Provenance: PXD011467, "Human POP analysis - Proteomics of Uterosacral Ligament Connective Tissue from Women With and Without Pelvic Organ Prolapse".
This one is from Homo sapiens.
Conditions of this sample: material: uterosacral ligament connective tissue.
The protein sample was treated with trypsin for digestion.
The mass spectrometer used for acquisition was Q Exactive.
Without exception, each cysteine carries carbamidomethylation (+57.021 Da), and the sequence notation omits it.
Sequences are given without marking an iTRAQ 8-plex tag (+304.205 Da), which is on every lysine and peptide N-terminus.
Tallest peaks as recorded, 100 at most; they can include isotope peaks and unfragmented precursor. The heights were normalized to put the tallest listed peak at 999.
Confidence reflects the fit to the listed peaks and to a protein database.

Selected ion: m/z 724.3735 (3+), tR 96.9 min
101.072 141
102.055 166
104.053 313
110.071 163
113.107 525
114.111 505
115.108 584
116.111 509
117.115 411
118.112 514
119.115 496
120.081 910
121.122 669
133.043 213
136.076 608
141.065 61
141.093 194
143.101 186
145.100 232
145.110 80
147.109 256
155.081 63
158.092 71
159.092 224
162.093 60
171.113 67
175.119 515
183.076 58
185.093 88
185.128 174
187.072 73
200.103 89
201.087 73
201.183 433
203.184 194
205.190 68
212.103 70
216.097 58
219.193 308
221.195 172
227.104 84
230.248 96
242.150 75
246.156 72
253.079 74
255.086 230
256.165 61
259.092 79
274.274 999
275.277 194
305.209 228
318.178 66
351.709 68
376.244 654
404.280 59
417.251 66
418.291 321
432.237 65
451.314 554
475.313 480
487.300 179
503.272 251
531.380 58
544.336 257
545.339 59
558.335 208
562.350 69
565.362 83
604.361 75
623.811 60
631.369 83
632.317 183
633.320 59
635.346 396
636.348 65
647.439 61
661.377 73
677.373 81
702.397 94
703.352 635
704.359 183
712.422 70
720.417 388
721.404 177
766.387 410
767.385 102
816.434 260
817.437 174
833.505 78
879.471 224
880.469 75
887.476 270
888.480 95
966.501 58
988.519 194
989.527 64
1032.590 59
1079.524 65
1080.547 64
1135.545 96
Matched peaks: 175.119 -> y(1), 246.156 -> y(2), 432.237 -> y(3), 503.272 -> y(4), 632.317 -> y(5), 703.352 -> y(6), 376.244 -> b(1), 475.313 -> b(2), 635.346 -> b(3), 158.092 -> y(1)-NH3, 1079.524 -> b(7)-NH3, 242.150 -> int(AVA), 102.055 -> imm(E), 104.053 -> imm(M), 133.043 -> imm(C(cam)), 159.092 -> imm(W), 113.107 -> reporter, 114.111 -> reporter, 115.108 -> reporter, 116.111 -> reporter, 117.115 -> reporter, 118.112 -> reporter, 119.115 -> reporter, 121.122 -> reporter, 633.320 -> y(5) isotope, 636.348 -> b(3) isotope, 704.359 -> y(6) isotope
Ranked matches:
#1 AVCM(+15.99)LSNTTAVAEAWAR (good)
Formula: C85[13C]7H151N26[15N]O29S2
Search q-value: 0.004
Protein match: Tubulin alpha-1C chain (TUBA1C, Q9BQE3)
Residues: 374-390
Measured neutral mass: 2170.099 Da